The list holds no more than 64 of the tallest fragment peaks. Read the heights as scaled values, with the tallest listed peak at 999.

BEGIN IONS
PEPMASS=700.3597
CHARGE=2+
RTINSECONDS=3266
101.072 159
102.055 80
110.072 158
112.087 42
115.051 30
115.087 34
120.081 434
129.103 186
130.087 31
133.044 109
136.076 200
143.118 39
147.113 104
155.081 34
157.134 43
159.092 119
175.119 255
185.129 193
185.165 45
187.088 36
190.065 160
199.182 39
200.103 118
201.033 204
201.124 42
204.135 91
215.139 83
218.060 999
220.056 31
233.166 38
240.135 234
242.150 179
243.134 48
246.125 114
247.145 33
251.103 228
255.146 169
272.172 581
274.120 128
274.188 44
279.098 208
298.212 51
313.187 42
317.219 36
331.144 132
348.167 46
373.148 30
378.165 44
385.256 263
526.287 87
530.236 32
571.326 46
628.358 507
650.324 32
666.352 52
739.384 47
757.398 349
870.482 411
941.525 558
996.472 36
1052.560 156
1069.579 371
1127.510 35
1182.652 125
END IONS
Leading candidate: GC(+57.02)IQALEGWLPR (99%)
Modifications: carbamidomethylation on C2
Formula: C62H98N18O17S
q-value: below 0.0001
Order not fixed by the main ion series: G1-C2, G8-W9
Annotation: 101.072 Q immonium | 102.055 E immonium | 112.087 R-NH3 immonium | 133.044 C(cam) immonium | 157.134 internal AL-CO | 159.092 W immonium | 175.119 y1 | 185.129 internal AL | 190.065 a2 | 200.103 internal QA | 215.139 internal LE-CO | 218.060 b2 | 242.150 internal IQ | 243.134 internal LE | 255.146 y2-NH3 | 272.172 y2 | 274.120 internal C(+57.02)I | 313.187 internal IQA | 331.144 b3 | 385.256 y3 | 526.287 y9-H2O++ | 530.236 b5 | 628.358 y5 | 739.384 y6-H2O | 757.398 y6 | 870.482 y7 | 941.525 y8 | 1052.560 y9-NH3 | 1069.579 y9

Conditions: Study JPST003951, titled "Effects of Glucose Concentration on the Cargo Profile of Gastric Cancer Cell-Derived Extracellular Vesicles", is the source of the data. The sample was taken from Mus musculus. The study asks how glucose availability shapes the cargo of extracellular vesicles released by gastric cancer cells. GAN-KP mouse gastric cancer cells were cultured in normal glucose, high glucose or long-term high glucose (a model of chronic diabetes), and EVs from the conditioned media were profiled by proteomics and transcriptomics. EVs isolated from conditioned media of GAN-KP cells; proteins analysed by LC-MS/MS on a Q Exactive and searched against SwissProt Mus musculus. Conditions of this sample: strain: GAN-KP gastric cancer cells; material: extracellular vesicles from conditioned medium. Cleaved with trypsin. MS/MS acquired on Q Exactive.